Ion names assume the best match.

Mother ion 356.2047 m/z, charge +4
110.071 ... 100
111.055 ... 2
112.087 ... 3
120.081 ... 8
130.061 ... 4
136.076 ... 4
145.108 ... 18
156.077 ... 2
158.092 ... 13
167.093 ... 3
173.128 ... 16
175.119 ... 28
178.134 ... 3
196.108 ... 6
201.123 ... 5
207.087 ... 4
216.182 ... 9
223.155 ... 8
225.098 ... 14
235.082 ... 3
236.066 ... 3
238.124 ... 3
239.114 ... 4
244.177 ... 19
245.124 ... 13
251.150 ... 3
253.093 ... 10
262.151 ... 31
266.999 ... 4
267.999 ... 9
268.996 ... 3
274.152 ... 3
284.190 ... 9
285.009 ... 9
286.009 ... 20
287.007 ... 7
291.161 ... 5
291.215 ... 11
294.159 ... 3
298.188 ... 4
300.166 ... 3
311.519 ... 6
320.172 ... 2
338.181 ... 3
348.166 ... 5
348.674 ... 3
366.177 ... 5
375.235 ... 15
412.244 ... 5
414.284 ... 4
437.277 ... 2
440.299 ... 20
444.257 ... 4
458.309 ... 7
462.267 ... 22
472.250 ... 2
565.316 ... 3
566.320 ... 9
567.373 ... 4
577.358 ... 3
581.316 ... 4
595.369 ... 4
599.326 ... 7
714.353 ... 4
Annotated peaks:
- 175.119: y1 +R
- 262.151: y2 +S
- 375.235: y3 +L
- 462.267: y4 +S
- 599.326: y5 +H
- 300.166: y5^2+
- 714.353: y6 +D
- 244.177: b1 +[+144.1021]-V
- 458.309: b3 +LT
- 595.369: b4 +H
- 298.188: b4^2+
- 412.244: b6^2+ +ID
- 158.092: y1-NH3
- 245.124: y2-NH3
- 444.257: y4-H2O
- 581.316: y5-H2O
- 291.161: y5-H2O^2+
- 348.674: y6-H2O^2+
- 440.299: b3-H2O
- 577.358: b4-H2O
- 216.182: a1
- 567.373: a4
- 173.128: int(SL-CO)
- 201.123: int(SL)
- 207.087: int(HS-H2O)
- 223.155: int(HI-CO)
- 225.098: int(HS)
- 239.114: int(TH)
- 251.150: int(HI)
- 253.093: int(DH)
- 320.172: int(HSL-H2O)
- 338.181: int(HSL)
- 366.177: int(HID)
- 110.071: imm. H
- 112.087: imm. R-NH3
- 145.108: cleaved tag
Possible sequences:
* [+144.1021]-VLTHIDHSLSR: confident
Modifications: an iTRAQ 4-plex tag on the N-terminus
Explained intensity: 74%
Protein match: Methionine--tRNA ligase, cytoplasmic (Mars1, Q68FL6)
Observed mass: 1420.790 Da
Residues the ladder does not order: L2-T3

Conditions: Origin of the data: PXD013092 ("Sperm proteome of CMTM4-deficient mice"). Sample from Mus musculus. Sample conditions: material: sperm; itraq mix: Cmtm4 knockout and wild type. Digestion enzyme: trypsin. Run on Q Exactive.